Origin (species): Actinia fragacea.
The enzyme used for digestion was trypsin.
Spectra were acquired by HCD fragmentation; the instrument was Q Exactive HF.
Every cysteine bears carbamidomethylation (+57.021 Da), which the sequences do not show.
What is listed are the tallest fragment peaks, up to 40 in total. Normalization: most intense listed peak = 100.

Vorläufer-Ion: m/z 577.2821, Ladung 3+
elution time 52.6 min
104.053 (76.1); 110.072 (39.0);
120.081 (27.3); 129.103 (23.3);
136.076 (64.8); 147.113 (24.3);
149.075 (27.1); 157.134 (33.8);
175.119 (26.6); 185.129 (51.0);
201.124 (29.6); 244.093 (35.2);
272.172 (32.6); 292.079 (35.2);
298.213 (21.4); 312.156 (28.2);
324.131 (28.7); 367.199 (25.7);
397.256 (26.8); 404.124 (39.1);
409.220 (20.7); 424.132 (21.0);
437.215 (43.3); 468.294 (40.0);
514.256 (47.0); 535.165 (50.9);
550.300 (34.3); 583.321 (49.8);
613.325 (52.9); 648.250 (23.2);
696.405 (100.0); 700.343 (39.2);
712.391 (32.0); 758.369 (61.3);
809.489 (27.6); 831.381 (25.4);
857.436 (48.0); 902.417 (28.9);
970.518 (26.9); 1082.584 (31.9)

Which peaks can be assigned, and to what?
y1 +K: 147.113
y3 +HL: 397.256
y4 +A: 468.294
y5 +D: 583.321
y6 +L: 696.405
y7 +I: 809.489
y10 +SDA: 1082.584
b2 +MC: 292.079
b4 +DQ: 535.165
b5 +I: 648.250
y1-18: 129.103
int. DAH: 324.131
int. CDQ: 404.124
int. LDAH: 437.215
imm(M): 104.053
imm(H): 110.072

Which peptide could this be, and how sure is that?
{"MCDQISDAILDAHLK": "99%"}
Likely co-fragmented peptide: LALVEDLEPR, charge 2, m/z 577.83; its peaks: y1 175.119, b2 185.129, y2 272.172, b3 298.213, y6 758.369, y7 857.436, y8 970.518